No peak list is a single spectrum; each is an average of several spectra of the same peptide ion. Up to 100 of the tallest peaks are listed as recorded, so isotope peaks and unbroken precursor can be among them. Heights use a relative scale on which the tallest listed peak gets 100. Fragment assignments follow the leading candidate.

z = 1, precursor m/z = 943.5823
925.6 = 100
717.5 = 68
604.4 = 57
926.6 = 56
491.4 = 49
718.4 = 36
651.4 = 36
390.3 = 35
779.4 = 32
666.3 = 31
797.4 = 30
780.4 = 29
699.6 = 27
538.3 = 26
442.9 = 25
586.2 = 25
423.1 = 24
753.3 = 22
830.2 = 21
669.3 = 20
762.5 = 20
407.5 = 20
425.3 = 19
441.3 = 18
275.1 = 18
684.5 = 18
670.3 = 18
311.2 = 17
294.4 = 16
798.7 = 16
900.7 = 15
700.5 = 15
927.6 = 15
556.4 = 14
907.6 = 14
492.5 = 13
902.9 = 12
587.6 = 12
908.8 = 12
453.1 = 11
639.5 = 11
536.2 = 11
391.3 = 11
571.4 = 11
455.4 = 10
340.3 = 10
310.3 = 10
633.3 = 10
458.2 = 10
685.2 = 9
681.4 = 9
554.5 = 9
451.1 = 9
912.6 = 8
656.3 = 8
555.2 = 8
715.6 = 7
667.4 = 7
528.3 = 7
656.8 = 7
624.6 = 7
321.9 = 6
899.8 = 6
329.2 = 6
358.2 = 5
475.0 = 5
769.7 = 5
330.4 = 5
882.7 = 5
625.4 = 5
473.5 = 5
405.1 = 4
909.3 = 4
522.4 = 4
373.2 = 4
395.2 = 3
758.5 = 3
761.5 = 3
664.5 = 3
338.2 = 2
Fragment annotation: y2 = 275.1, b3 = 340.3, y3 = 390.3, y3 M+1 = 391.3, a4 = 425.3, y4 = 491.4, y4 M+1 = 492.5, b5 = 554.5, y5 = 604.4, b6-H2O = 651.4, b6 = 669.3, y6 = 717.5, y6 M+1 = 718.4, b7-H2O = 779.4, b7 = 797.4, prec-H2O = 925.6
Rank 1: LLLLTDQK
How sure: 99%
Competing matches: nothing close
Elemental formula: C43H78N10O13 | Calculated monoisotopic mass: 942.5750 Da | Cleavages seen: 6 of 7 | Protein match: Glutamate 5-kinase (proB, P0A7B5) | Taxon: Escherichia coli

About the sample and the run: Sample origin: Escherichia coli. Peptides were fragmented with CID. Fragments were measured at unit resolution, so match them within 0.5 m/z.